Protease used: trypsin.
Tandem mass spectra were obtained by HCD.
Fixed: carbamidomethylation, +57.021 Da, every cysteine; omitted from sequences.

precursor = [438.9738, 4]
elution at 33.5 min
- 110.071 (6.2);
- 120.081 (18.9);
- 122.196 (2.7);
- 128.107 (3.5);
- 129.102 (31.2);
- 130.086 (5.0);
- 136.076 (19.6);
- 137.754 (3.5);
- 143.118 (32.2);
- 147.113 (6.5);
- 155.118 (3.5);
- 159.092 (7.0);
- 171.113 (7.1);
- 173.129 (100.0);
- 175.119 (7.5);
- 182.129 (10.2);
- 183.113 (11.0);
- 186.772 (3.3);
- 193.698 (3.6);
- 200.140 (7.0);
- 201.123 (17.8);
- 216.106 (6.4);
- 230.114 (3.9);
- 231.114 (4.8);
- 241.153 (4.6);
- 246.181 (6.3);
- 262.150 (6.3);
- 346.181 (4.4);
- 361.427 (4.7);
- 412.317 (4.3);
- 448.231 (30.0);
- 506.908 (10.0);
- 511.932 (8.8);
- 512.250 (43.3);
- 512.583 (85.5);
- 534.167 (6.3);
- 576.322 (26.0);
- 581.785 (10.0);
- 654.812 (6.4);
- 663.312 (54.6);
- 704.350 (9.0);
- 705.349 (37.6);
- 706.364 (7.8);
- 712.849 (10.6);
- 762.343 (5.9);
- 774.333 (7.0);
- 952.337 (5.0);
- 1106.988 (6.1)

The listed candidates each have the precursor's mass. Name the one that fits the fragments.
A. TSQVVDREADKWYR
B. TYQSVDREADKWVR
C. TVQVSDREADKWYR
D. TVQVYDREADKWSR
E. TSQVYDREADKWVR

D

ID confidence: firm, 99%
Peak labels: 136.076 is imm(Y) | 159.092 is imm(W) | 173.129 is a2 | 175.119 is y1 | 183.113 is b2-H2O | 201.123 is b2 | 216.106 is y3-NH3++ | 262.150 is y2 | 346.181 is y5++ | 448.231 is y3 | 576.322 is y4 | 581.785 is y9++ | 654.812 is y10-NH3++ | 663.312 is y10++ | 712.849 is y11++